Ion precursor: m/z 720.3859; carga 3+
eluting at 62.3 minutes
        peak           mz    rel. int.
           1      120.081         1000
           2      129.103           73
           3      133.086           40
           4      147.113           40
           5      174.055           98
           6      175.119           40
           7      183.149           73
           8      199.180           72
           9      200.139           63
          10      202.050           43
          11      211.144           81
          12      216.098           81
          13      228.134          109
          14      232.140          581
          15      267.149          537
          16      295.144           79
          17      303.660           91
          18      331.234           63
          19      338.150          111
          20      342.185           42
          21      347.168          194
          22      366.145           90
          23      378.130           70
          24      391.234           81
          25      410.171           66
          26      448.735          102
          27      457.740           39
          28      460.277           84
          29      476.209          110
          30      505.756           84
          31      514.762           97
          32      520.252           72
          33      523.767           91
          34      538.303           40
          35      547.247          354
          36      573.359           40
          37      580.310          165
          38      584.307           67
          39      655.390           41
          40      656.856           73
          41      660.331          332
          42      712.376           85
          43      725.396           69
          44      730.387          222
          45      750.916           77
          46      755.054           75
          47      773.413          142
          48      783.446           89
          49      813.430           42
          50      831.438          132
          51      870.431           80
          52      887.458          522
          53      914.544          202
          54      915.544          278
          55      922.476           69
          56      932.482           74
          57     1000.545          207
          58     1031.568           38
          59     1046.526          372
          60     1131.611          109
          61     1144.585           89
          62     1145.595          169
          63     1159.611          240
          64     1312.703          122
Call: VQLETIQSELNAPTQFKGR 0.60
Peak labels:
175.119 y1
232.140 y2
1131.611 y10
228.134 b2
887.458 y8-NH3
1000.545 y9-H2O
200.139 a2
120.081 imm. F

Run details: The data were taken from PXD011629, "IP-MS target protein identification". The sample: material: SDS-PAGE gel band of immunoprecipitate; treatment: immunoprecipitation with monoclonal antibody; extract: antibody pull-down, in-gel digest. Digest: trypsin. Note that fragmentation was by HCD.